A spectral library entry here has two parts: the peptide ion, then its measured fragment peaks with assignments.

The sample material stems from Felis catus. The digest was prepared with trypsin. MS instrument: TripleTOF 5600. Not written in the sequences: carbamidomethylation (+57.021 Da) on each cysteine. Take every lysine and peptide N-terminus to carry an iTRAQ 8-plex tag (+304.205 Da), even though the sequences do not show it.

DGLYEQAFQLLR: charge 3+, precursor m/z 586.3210
	129.066,9.2
	136.075,89.8 Y immonium
	143.105,10.2
	158.093,13.9 y1-NH3
	165.102,9.7
	175.119,33.1 y1
	201.183,9.4
	240.102,12.8
	265.120,8.7 int YE-CO
	276.134,21.1 int FQ
	288.204,14.1 y2
	293.114,10.1 int YE
	322.241,9.7
	347.172,16.6 int QAF
	401.284,19.0 y3
	420.242,43.8 b1
	449.266,10.2 a2
	458.200,8.7
	477.254,100.0 b2
	529.337,19.7 y4
	529.359,10.8
	562.352,71.1 a3
	590.327,41.6
	590.350,65.4 b3
	590.367,19.6
	676.417,43.4 y5
	676.447,13.4
	725.413,13.8 a4
	747.436,14.8
	747.460,47.3 y6
	753.394,23.7 b4
	753.424,22.6
	858.497,16.8 y7-NH3
	875.514,24.6 y7
	875.548,11.9
	882.425,8.7
	882.451,13.8 b5
	969.496,8.8
	986.540,12.9 y8-H2O
	1004.560,17.4 y8
Assignment confidence: 0.99

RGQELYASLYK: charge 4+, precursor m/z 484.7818
	110.071,5.7
	136.075,100.0 Y immonium
	143.103,5.3
	145.102,5.4
	153.111,5.3
	173.126,4.9
	201.185,21.5
	203.186,9.8
	205.191,10.0
	219.193,13.2
	221.195,4.8
	223.203,5.5
	444.281,6.3
	451.315,53.1 y1
	518.334,4.2 b2
	614.353,7.0
	614.387,18.7 y2
	629.369,6.7 b3-NH3
	646.398,4.9 b3
	730.419,5.6
	747.412,5.3
	747.441,22.8 a4
	747.445,8.5
	758.415,12.4 b4-NH3
	775.420,17.9
	775.434,44.7 b4
	775.452,19.1
	860.512,4.5
	860.523,13.9 a5
	860.544,5.3
	888.504,17.1
	888.517,40.7 b5
	888.531,14.5
	888.558,9.6
	978.528,4.6
	1023.589,11.2 a6
	1023.610,4.3
	1051.586,19.5 b6
	1122.599,9.5 b7
	1191.633,10.5 b8-H2O
Assignment confidence: 0.99

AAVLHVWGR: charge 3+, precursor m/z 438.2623
	110.072,67.7 H immonium
	127.087,7.9
	141.098,7.0
	145.107,8.4
	149.116,9.1
	153.107,11.9
	158.093,8.4 y1-NH3
	159.092,12.6 W immonium
	162.092,10.5
	164.120,7.6
	175.121,22.6 y1
	198.032,7.0
	201.182,9.8
	203.187,7.7
	209.139,19.7
	219.193,7.2
	237.136,14.0
	251.149,11.3 int LH
	286.054,8.4
	286.159,10.7
	304.217,7.0
	305.210,13.5 tag ion
	348.253,8.0 a1
	376.247,77.0 b1
	384.168,7.2
	401.196,14.7 y3-NH3
	418.212,24.5 y3
	418.234,8.4
	419.277,9.1
	419.289,11.9 a2
	440.281,8.4
	446.295,7.0
	447.286,100.0 b2
	517.286,45.9 y4
	518.349,7.9 a3
	546.347,26.0 b3
	546.366,14.0
	654.328,9.8
	654.354,26.0 y5
	767.425,9.3 y6
Assignment confidence: 0.99